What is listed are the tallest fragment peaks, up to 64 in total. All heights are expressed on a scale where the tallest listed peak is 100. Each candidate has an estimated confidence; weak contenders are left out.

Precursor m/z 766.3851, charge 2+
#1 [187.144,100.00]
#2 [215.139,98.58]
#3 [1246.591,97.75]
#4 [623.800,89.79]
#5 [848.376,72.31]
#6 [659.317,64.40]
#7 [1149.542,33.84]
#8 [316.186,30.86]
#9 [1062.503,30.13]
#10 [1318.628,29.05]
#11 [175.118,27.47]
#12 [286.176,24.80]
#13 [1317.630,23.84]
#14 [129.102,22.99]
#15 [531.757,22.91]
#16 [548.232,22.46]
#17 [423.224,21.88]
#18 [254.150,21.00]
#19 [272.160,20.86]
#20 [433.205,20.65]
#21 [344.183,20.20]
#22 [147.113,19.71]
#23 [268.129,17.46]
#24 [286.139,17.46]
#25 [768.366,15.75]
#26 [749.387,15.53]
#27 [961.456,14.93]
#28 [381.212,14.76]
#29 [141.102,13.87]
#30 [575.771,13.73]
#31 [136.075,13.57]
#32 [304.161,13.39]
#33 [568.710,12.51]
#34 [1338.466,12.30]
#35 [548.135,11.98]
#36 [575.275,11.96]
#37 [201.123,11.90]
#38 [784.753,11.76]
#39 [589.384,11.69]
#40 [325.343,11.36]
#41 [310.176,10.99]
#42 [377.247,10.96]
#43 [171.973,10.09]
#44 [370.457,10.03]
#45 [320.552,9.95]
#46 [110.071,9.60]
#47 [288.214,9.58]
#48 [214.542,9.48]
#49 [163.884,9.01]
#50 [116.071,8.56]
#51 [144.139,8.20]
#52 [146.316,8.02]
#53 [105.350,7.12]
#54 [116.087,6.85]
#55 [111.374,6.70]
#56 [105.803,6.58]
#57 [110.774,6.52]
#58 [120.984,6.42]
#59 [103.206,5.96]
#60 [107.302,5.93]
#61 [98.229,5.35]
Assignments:
y1 175.118
y2 304.161
y3 433.205
y4 548.232
y7 848.376
y8 961.456
y9 1062.503
y9++ 531.757
y10 1149.542
y10++ 575.275
y11 1246.591
y11++ 623.800
y12 1317.630
y12++ 659.317
b2 215.139
b3 286.176
a2 187.144
internal TLG-H2O 254.150
internal PST-H2O 268.129
internal TLG 272.160
internal PST 286.139
y12 13C 1318.628
Assignment: TIAPSTLGKDDEER, 99%
Chemical formula: C63H106N18O26
Theoretical neutral mass: 1530.7526 Da
Matched intensity: 66%
Bond coverage: 10 of 13
Precursor neutral mass: 1530.756 Da
Peptide ends: one end was not made by the enzyme
Residues whose order the peaks leave open: T1-I2, G8-D10

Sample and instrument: The origin of the sample is Prevotella intermedia ATCC 25611 = DSM 20706. Sample conditions: strain: ATCC 25611; medium: brain-heart infusion and tryptic soy broth with hemin, vitamin K and cysteine; time: 24 h growth. Cleavage enzyme: trypsin. Spectra from Orbitrap Fusion Lumos.